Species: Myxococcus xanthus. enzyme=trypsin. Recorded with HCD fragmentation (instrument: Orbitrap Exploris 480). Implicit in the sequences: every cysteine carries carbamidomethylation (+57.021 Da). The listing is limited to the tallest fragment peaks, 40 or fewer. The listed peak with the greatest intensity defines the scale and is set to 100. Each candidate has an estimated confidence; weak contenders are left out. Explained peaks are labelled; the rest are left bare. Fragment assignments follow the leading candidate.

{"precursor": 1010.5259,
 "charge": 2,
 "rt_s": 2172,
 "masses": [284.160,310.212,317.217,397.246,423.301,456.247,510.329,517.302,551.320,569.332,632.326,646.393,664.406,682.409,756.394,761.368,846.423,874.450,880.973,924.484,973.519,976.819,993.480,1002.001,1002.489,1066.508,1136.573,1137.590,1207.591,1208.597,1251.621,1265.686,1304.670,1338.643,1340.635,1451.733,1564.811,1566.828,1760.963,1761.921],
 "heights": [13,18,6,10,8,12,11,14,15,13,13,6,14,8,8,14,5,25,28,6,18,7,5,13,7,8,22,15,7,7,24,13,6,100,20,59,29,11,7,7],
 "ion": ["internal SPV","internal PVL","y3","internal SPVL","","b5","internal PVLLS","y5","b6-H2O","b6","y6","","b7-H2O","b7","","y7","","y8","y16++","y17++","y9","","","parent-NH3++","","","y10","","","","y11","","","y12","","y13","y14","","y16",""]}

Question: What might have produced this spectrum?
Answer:
* ATSPVLLSDYVLEDAEGLK (firm)

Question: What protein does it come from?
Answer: Lipoprotein (BHS09_26635, A0AAE6G406), residues 174 to 192; it is shared, with other genes numbering 1.

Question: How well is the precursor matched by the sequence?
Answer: A theoretical m/z of 1010.5279 puts the error at -2.0 ppm.

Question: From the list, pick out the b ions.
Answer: b5, b6 and b7.

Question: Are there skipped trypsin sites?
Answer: No missed sites.